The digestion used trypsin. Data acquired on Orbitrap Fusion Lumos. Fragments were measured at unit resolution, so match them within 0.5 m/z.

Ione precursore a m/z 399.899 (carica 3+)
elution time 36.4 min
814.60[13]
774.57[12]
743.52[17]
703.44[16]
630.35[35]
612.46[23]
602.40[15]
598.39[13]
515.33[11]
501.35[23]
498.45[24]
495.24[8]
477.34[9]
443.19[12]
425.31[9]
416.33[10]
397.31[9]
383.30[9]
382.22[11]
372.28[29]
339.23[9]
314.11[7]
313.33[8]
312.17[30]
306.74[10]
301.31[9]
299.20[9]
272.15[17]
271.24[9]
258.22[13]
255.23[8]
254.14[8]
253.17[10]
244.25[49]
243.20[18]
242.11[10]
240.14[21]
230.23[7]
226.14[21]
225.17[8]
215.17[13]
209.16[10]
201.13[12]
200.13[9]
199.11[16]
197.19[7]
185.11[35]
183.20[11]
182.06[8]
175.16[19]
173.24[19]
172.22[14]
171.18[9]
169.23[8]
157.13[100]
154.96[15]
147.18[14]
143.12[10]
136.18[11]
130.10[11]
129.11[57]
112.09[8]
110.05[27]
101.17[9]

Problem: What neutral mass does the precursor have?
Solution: Multiplying (m/z − 1.00728) by 3 gives a neutral mass of 1196.675 Da.

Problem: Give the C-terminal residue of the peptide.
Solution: That is lysine (K).

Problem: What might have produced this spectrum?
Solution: {"ALQAALEEKPK": "99%"}

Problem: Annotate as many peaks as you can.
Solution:
129.11 → y1-H2O
147.18 → y1
157.13 → a2
185.11 → b2
244.25 → y2
372.28 → y3
501.35 → y4
630.35 → y5
743.52 → y6
814.60 → y7

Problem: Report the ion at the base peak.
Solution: It is a2 at m/z 157.13: the first 2 residues (AL), charge 1+, minus CO.